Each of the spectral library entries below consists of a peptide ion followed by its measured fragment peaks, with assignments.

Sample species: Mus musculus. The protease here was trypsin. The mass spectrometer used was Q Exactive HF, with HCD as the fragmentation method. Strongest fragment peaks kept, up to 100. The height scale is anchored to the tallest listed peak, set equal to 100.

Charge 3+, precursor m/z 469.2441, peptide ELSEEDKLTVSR
1. 120.081 <63%>
2. 126.055 <10%>
3. 129.066 <10%>
4. 129.093 <5%>
5. 129.102 <100%>
6. 130.050 <6%>
7. 130.065 <8%>
8. 130.087 <24%>
9. 136.066 <5%>
10. 136.076 <65%>
11. 141.066 <10%>
12. 141.101 <6%>
13. 147.113 <28%>
14. 154.050 <6%>
15. 156.077 <6%>
16. 157.097 <6%>
17. 157.133 <19%>
18. 158.092 <9%> <y1-NH3>
19. 159.092 <6%>
20. 169.097 <5%>
21. 169.134 <6%>
22. 171.076 <10%>
23. 173.128 <24%>
24. 175.119 <57%> <y1>
25. 183.113 <5%>
26. 183.148 <5%>
27. 185.128 <11%>
28. 185.164 <7%>
29. 187.144 <8%>
30. 189.087 <34%>
31. 193.097 <14%>
32. 197.129 <67%>
33. 199.071 <13%>
34. 199.181 <17%>
35. 201.123 <17%>
36. 209.091 <6%>
37. 215.139 <63%> <a2>
38. 216.098 <5%>
39. 217.082 <37%>
40. 219.149 <16%>
41. 221.103 <8%>
42. 225.124 <14%> <b2-H2O>
43. 226.119 <20%>
44. 226.640 <25%>
45. 227.175 <7%>
46. 229.117 <6%>
47. 240.638 <19%>
48. 241.081 <8%>
49. 243.133 <7%> <b2>
50. 244.094 <7%>
51. 244.130 <11%>
52. 245.126 <10%> <y2-NH3>
53. 249.097 <13%>
54. 258.144 <9%>
55. 260.198 <7%>
56. 262.151 <25%> <y2>
57. 274.187 <6%>
58. 283.182 <9%>
59. 285.191 <8%>
60. 288.204 <6%>
61. 299.138 <8%>
62. 310.176 <10%>
63. 312.153 <6%> <b3-H2O>
64. 322.184 <6%>
65. 337.151 <6%>
66. 338.182 <9%>
67. 343.208 <10%> <y3-H2O>
68. 352.227 <5%> <y6 2+>
69. 361.220 <31%> <y3>
70. 361.704 <5%>
71. 401.285 <8%>
72. 409.740 <8%> <y7 2+>
73. 418.241 <7%>
74. 419.214 <17%>
75. 452.274 <16%>
76. 456.248 <10%>
77. 462.267 <72%> <y4>
78. 465.255 <29%> <y8-H2O 2+>
79. 472.325 <8%>
80. 480.269 <75%>
81. 520.770 <6%>
82. 529.779 <14%> <y9-H2O 2+>
83. 530.274 <7%> <y9-NH3 2+>
84. 538.781 <7%> <y9 2+>
85. 569.377 <86%>
86. 573.290 <6%> <y10-H2O 2+>
87. 575.352 <41%> <y5>
88. 582.297 <25%> <y10 2+>
89. 607.320 <9%>
90. 637.252 <6%>
91. 684.404 <10%>
92. 690.388 <15%>
93. 703.444 <11%> <y6>
94. 717.390 <7%>
95. 754.337 <9%>
96. 813.451 <9%>
97. 818.470 <13%> <y7>
98. 819.457 <6%>
99. 837.425 <6%>
100. 947.516 <7%> <y8>
Probability correct: 99%

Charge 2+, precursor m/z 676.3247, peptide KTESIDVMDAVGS
1. 120.081 <67%>
2. 129.066 <10%>
3. 129.102 <100%>
4. 130.065 <9%>
5. 130.086 <18%>
6. 136.076 <90%>
7. 141.065 <9%>
8. 143.118 <56%>
9. 145.061 <60%> <y2-H2O>
10. 147.113 <33%>
11. 155.082 <12%>
12. 157.097 <19%>
13. 157.133 <18%>
14. 158.092 <11%>
15. 159.078 <14%>
16. 159.092 <13%>
17. 163.071 <34%> <y2>
18. 169.097 <13%>
19. 169.133 <14%>
20. 171.076 <9%>
21. 171.113 <41%>
22. 173.092 <13%>
23. 173.128 <19%>
24. 175.119 <64%>
25. 183.113 <15%>
26. 183.149 <9%>
27. 185.092 <10%>
28. 185.128 <23%>
29. 185.165 <12%>
30. 186.122 <12%>
31. 187.071 <16%>
32. 187.108 <14%>
33. 187.143 <15%>
34. 189.087 <9%>
35. 191.102 <16%>
36. 197.129 <16%>
37. 199.071 <9%>
38. 199.180 <20%>
39. 201.123 <40%>
40. 213.087 <12%>
41. 215.103 <11%>
42. 215.139 <16%>
43. 217.082 <20%>
44. 217.134 <14%>
45. 226.118 <11%>
46. 227.175 <10%>
47. 228.134 <15%>
48. 229.117 <15%>
49. 233.095 <9%>
50. 233.129 <11%>
51. 235.143 <14%>
52. 242.150 <16%>
53. 244.129 <22%> <y3-H2O>
54. 245.129 <23%>
55. 247.075 <30%>
56. 257.140 <23%>
57. 260.197 <11%>
58. 270.108 <26%>
59. 283.143 <10%>
60. 285.134 <25%>
61. 286.139 <25%>
62. 301.187 <14%>
63. 318.110 <14%>
64. 322.187 <9%>
65. 325.187 <9%>
66. 341.181 <13%> <b3-H2O>
67. 346.141 <13%>
68. 347.203 <11%>
69. 355.234 <16%>
70. 361.153 <17%>
71. 373.190 <11%>
72. 376.223 <22%>
73. 398.241 <33%>
74. 410.275 <9%>
75. 474.237 <10%>
76. 510.241 <8%> <b9 2+>
77. 541.296 <9%> <b5-H2O>
78. 559.298 <17%>
79. 595.802 <19%>
80. 643.280 <9%>
81. 674.337 <33%> <b6>
82. 742.348 <10%>
83. 755.385 <8%> <b7-H2O>
84. 760.350 <12%>
85. 763.437 <9%>
86. 773.402 <61%> <b7>
87. 775.417 <13%>
88. 822.428 <25%>
89. 850.484 <14%>
90. 904.450 <11%> <b8>
91. 921.499 <12%>
92. 965.498 <10%>
93. 1019.473 <48%> <b9>
94. 1064.539 <9%>
95. 1065.548 <18%>
96. 1072.507 <12%> <b10-H2O>
97. 1090.507 <44%> <b10>
98. 1093.544 <21%>
99. 1181.573 <10%>
100. 1212.605 <14%>
Probability correct: 99%

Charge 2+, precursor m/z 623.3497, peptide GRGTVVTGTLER
1. 120.081 <6%>
2. 127.087 <5%>
3. 129.102 <28%>
4. 130.086 <8%>
5. 136.061 <6%>
6. 136.076 <43%>
7. 143.082 <5%>
8. 147.113 <10%>
9. 155.081 <6%>
10. 157.109 <4%> <y1-H2O>
11. 158.092 <14%> <y1-NH3>
12. 159.076 <4%>
13. 161.092 <8%>
14. 171.076 <9%>
15. 171.149 <3%>
16. 172.108 <3%>
17. 173.128 <8%>
18. 175.119 <100%> <y1>
19. 178.087 <6%>
20. 186.124 <6%>
21. 189.087 <8%>
22. 197.105 <21%> <b2-NH3>
23. 199.181 <4%>
24. 201.124 <4%>
25. 204.135 <9%>
26. 214.130 <10%> <b2>
27. 216.099 <4%>
28. 221.085 <6%>
29. 223.108 <17%>
30. 225.043 <6%>
31. 226.119 <5%>
32. 233.092 <9%>
33. 239.095 <5%>
34. 240.134 <5%> <internal GTV-H2O>
35. 243.134 <5%>
36. 244.131 <3%>
37. 251.103 <7%>
38. 258.109 <5%>
39. 258.147 <3%> <internal GTV>
40. 269.124 <7%>
41. 272.124 <7%>
42. 275.171 <8%>
43. 287.136 <6%> <y2-NH3>
44. 295.104 <5%>
45. 304.161 <3%> <y2>
46. 334.140 <5%>
47. 337.161 <4%>
48. 355.172 <5%> <b4-NH3>
49. 376.219 <8%>
50. 419.244 <9%>
51. 452.736 <32%>
52. 480.246 <4%>
53. 546.326 <4%>
54. 548.287 <6%>
55. 565.767 <4%>
56. 566.271 <4%>
57. 570.332 <8%> <b6>
58. 575.316 <5%> <y5>
59. 601.338 <17%>
60. 605.834 <11%>
61. 614.351 <11%> <precursor-H2O 2+>
62. 614.843 <13%> <precursor-NH3 2+>
63. 615.309 <7%>
64. 633.357 <5%>
65. 676.360 <13%> <y6>
66. 677.347 <9%>
67. 720.390 <8%>
68. 747.400 <11%>
69. 775.432 <18%> <y7>
70. 800.390 <4%>
71. 807.421 <9%>
72. 828.389 <9%>
73. 829.460 <6%> <b9>
74. 874.498 <6%> <y8>
75. 875.497 <9%>
76. 887.446 <6%>
77. 894.454 <9%>
78. 914.547 <5%> <a10>
79. 941.473 <7%>
80. 942.526 <5%> <b10>
81. 995.506 <7%>
82. 1032.576 <14%> <y10>
83. 1043.586 <9%> <a11>
84. 1044.544 <8%>
85. 1071.584 <10%> <b11>
86. 1072.542 <7%>
87. 1082.542 <5%>
88. 1131.543 <5%>
Probability correct: 99%